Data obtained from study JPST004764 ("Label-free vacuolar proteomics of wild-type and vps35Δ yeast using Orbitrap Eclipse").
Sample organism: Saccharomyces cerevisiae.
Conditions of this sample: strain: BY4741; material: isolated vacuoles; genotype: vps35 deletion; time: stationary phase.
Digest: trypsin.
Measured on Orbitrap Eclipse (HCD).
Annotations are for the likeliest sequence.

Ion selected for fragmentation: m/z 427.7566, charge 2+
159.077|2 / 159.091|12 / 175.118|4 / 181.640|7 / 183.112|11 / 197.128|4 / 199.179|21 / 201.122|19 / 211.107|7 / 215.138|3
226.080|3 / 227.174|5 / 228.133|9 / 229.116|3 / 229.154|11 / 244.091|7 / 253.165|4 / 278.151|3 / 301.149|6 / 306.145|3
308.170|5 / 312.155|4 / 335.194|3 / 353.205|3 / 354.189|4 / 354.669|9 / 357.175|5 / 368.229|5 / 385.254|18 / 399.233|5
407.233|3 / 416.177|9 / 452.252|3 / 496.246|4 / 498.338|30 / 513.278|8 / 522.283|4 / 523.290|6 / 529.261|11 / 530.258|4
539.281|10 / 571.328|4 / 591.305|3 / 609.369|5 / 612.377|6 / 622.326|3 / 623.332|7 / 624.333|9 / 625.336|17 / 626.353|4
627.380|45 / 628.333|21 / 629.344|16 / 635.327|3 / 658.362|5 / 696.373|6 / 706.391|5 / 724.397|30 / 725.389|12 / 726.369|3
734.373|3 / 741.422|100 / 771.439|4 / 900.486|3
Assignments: y2 +PL 229.154, y3 +R 385.254, y4 +I 498.338, y5 +E 627.380, y6 +N 741.422, b2 +IN 228.133, b3 +E 357.175, b5 +IR 626.353, y3-NH3 368.229, y5-H2O 609.369, y6-NH3 724.397, b2-NH3 211.107, b4-H2O 452.252, b6-NH3 706.391, b6-H2O(2+) 353.205, int NE-H2O 226.080, int NE 244.091, int EIR 399.233, int NEIR 513.278
Top hit: INEIRPL (99%)
Mods: none; Chemical formula: C38H67N11O11; Calculated mass: 853.5022 Da; Share of listed intensity explained: 50%; Bond coverage: 5 of 6; Source protein: Phospholipid-transporting ATPase DNF2 (DNF2, Q12675); Position in protein: 1480-1486; Taxon: Saccharomyces cerevisiae